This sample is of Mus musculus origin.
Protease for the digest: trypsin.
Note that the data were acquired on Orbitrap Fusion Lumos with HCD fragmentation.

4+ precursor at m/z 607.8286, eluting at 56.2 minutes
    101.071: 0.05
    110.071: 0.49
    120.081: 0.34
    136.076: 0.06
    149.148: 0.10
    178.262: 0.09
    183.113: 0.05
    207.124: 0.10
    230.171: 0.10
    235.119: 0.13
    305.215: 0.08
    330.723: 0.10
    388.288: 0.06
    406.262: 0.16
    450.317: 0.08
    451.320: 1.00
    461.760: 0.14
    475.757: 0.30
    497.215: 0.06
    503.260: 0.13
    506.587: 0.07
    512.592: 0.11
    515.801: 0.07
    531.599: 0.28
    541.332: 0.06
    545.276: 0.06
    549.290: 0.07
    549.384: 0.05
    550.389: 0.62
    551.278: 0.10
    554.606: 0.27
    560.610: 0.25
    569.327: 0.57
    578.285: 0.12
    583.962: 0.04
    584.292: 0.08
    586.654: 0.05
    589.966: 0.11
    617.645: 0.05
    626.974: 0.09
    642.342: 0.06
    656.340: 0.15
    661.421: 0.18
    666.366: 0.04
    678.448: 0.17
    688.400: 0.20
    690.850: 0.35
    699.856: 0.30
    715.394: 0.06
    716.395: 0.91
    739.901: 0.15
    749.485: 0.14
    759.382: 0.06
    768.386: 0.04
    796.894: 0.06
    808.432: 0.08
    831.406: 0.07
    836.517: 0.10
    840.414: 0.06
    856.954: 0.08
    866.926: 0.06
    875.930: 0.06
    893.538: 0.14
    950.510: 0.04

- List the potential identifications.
  [+304.2071]-TYFPHFDVSHGSAQVK[+304.2071] (firm, 99%)

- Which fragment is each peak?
  101.071 [imm Q]; 110.071 [imm H]; 120.081 [imm F]; 136.076 [imm Y]; 207.124 [int PH-CO]; 235.119 [int PH]; 305.215 [cleaved tag]; 406.262 [b1]; 451.320 [y1]; 475.757 [b5(2+)]; 497.215 [int PHFD]; 512.592 [b10(3+)]; 515.801 [y7(2+)]; 531.599 [b11(3+)]; 541.332 [a2]; 549.290 [b6(2+)]; 550.389 [y2]; 560.610 [b12(3+)]; 569.327 [b2]; 584.292 [b13(3+)]; 626.974 [b14(3+)]; 656.340 [b8(2+)]; 661.421 [y3-NH3]; 666.366 [y10(2+)]; 678.448 [y3]; 688.400 [a3]; 690.850 [b9-H2O(2+)]; 699.856 [b9(2+)]; 716.395 [b3]; 739.901 [y11(2+)]; 749.485 [y4]; 759.382 [b10-H2O(2+)]; 768.386 [b10(2+)]; 796.894 [b11(2+)]; 808.432 [y12(2+)]; 831.406 [b12-H2O(2+)]; 836.517 [y5]; 840.414 [b12(2+)]; 856.954 [y13(2+)]; 866.926 [b13-H2O(2+)]; 875.930 [b13(2+)]; 893.538 [y6]; 950.510 [b5]

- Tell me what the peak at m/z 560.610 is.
  It is b12(3+) at m/z 560.610: the first 12 residues (TYFPHFDVSHGS), charge 3+.

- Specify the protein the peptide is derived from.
  Hemoglobin subunit alpha (Hba, P01942), residues 42 to 57; the same sequence is also encoded elsewhere (other genes: 8).

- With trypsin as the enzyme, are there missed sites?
  No missed sites.